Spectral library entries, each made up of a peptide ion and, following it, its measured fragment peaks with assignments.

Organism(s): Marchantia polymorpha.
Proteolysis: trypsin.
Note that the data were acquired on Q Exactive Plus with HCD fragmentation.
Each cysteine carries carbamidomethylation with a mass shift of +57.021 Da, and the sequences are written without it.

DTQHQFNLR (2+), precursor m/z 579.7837
(677.371 100%) "y5"
(814.431 87%) "y6"
(641.334 79%)
(407.719 75%) "y6^2"
(110.071 73%) "imm H"
(549.314 65%) "y4"
(175.118 58%) "y1"
(285.155 53%)
(571.272 48%) "precursor-NH3^2"
(101.071 44%) "imm Q"
(463.235 44%) "y7-NH3^2"
(728.365 39%)
(639.318 38%)
(416.222 34%)
(462.741 33%)
(414.209 32%)
(129.102 29%)
(570.778 28%) "precursor-H2O^2"
(199.071 23%) "b2-H2O"
(522.271 21%) "y8^2"
(402.244 18%) "y3"
(171.112 17%)
(189.085 17%) "a2"
(217.081 16%) "b2"
(610.252 15%) "b5"
(942.476 15%) "y7"
(482.197 15%) "b4"
(337.148 15%)
(249.097 14%)
(144.065 14%)
(172.071 13%)
(487.258 13%)
(226.118 13%)
(266.123 12%) "internal-QH"
(660.342 12%) "y5-NH3"
(390.197 12%)
(228.133 12%) "internal-NL"
(454.205 12%) "a4"
(518.752 12%)
(288.202 11%) "y2"
P(correct): 99%

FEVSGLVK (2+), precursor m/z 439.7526
(120.080 100%) "imm F"
(249.122 37%) "a2"
(602.384 34%) "y6"
(385.255 25%)
(136.075 22%)
(277.117 20%) "b2"
(731.426 13%) "y7"
(503.316 13%) "y5"
(175.118 13%)
(173.128 11%)
(129.102 11%) "y1-H2O"
(147.112 11%) "y1"
(357.212 10%) "y7-H2O^2"
(678.359 9%)
(246.180 8%) "y2"
(258.144 6%) "internal-SGL"
(201.122 6%)
(779.395 5%)
(329.216 5%)
(130.085 5%) "y1-NH3"
(186.090 5%)
(102.055 4%) "imm E"
(713.419 3%) "y7-H2O"
(531.286 3%)
(532.323 3%)
(227.101 3%)
(416.258 3%)
(110.071 3%)
(221.127 3%)
(143.118 3%)
(244.128 3%) "internal-VSG"
(157.133 3%)
(326.168 3%)
(128.106 3%)
(199.179 2%)
(183.112 2%)
(288.202 2%)
(201.066 2%)
(283.143 2%)
(187.106 2%) "internal-VS"
P(correct): 98%